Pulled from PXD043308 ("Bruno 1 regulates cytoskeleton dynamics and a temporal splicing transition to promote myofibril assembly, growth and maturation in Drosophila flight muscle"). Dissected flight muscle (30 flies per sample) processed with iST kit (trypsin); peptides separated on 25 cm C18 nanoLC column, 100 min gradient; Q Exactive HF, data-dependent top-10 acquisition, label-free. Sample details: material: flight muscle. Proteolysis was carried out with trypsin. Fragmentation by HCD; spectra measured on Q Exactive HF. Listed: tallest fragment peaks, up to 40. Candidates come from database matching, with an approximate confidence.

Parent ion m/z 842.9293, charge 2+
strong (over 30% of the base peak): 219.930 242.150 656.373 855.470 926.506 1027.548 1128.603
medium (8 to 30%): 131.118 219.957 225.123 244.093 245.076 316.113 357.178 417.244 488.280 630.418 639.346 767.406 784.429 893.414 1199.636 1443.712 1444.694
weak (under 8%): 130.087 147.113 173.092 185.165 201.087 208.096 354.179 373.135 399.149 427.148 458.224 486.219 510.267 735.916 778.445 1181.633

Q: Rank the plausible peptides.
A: {"LQDEATTAAQPAANGVK": 0.99}

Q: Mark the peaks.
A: {"y1": 147.113, "y4": 417.244, "y5": 488.280, "y7": 656.373, "y8": 784.429, "y9": 855.470, "y10": 926.506, "y11": 1027.548, "y12": 1128.603, "y13": 1199.636, "y15": 1443.712, "b2": 242.150, "b3": 357.178, "b4": 486.219, "y1-NH3": 130.087, "y7-NH3": 639.346, "y8-NH3": 767.406, "y13-H2O": 1181.633, "b2-NH3": 225.123, "a4": 458.224, "int AT": 173.092, "int EA": 201.087, "int QD": 244.093, "int DE": 245.076, "int DEA": 316.113, "int PAAN": 354.179, "int QDE": 373.135, "int PAANGV": 510.267}

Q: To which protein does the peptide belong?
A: Novel acetylcholine receptor chaperone (BEST:CK00246, Q8T0T9), residues 142 to 158.

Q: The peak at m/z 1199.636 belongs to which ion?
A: That peak, m/z 1199.636, is y13: the last 13 residues (ATTAAQPAANGVK), charge 1+.

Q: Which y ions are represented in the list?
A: y1, y4, y5, y7, y8, y9, y10, y11, y12, y13 and y15.

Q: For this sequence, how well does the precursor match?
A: The calculated m/z equals 842.9287; accordingly, the error equals +0.8 ppm.